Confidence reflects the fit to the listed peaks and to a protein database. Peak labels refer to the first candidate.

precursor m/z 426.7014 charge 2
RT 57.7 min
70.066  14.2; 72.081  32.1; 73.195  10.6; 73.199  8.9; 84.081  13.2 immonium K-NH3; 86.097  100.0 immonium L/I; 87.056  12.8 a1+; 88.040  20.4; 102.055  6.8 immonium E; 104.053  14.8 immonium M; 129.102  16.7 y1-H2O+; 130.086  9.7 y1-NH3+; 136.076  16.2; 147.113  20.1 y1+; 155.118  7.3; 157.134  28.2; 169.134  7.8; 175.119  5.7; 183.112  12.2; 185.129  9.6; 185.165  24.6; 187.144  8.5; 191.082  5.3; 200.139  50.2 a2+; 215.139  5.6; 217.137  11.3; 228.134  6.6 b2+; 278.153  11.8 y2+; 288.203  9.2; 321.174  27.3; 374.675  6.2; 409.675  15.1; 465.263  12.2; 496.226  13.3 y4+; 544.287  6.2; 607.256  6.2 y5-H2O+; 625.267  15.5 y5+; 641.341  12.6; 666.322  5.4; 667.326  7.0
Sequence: NLESMMK [very strong]
Modified residues: none
Calculated mass: 851.3881 Da
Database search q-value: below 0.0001
Protein match: Oligomycin sensitivity conferral protein (NEMVEDRAFT_v1g94346, A7RV43)
Residues: 63-69
Measured neutral mass: 851.388 Da

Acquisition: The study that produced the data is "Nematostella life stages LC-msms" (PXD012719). Sample species: Nematostella vectensis. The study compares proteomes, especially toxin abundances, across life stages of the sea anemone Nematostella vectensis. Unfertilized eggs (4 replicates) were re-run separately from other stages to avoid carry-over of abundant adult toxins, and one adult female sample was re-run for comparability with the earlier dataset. The digest was prepared with trypsin. MS instrument: Q Exactive | fragmentation: HCD.